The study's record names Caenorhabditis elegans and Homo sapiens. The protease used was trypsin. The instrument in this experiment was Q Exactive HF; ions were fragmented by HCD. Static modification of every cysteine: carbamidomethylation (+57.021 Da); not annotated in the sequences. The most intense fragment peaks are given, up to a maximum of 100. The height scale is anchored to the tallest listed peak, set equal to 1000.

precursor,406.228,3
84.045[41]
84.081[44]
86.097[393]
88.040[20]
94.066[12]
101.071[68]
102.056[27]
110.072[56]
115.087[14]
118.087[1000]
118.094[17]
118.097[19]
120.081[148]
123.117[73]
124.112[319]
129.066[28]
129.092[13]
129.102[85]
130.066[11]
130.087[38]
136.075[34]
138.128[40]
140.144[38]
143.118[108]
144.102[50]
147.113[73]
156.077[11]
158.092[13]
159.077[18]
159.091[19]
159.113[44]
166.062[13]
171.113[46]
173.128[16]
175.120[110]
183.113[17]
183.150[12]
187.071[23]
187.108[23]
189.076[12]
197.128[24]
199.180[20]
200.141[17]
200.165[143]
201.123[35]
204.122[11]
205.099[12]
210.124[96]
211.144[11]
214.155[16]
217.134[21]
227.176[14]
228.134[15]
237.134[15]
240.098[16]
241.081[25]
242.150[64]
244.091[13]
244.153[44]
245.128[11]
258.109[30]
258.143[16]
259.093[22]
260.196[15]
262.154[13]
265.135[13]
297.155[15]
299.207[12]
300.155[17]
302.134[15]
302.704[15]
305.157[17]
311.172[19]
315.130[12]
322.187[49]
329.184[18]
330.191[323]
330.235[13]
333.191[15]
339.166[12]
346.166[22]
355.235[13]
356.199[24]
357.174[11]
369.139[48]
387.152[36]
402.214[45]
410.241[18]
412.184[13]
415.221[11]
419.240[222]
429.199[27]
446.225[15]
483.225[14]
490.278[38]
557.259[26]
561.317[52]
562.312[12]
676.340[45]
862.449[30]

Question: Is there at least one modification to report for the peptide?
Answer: No, none.

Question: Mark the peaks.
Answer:
m/z 175.120: y1 +R
m/z 322.187: y2 +F
m/z 419.240: y3 +P
m/z 210.124: y3^2
m/z 490.278: y4 +A
m/z 561.317: y5 +A
m/z 676.340: y6 +D
m/z 862.449: y8 +SV
m/z 129.066: b2 +GA
m/z 242.150: b3 +I
m/z 355.235: b4 +I
m/z 158.092: y1-NH3
m/z 305.157: y2-NH3
m/z 402.214: y3-NH3
m/z 101.071: a2
m/z 214.155: a3
m/z 258.109: internal-DAA
m/z 302.134: internal-SVD
m/z 357.174: internal-VDAA
m/z 415.221: internal-ISVD
m/z 86.097: imm(L/I)
m/z 88.040: imm(D)
m/z 120.081: imm(F)

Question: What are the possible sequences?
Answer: GAIISVDAAPFR
Posterior probability: 0.99

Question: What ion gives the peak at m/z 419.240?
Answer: That peak, m/z 419.240, is y3: the last 3 residues (PFR), charge 1+.

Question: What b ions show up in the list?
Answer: b2, b3 and b4.

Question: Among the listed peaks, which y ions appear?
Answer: y1, y2, y3, y4, y5, y6 and y8.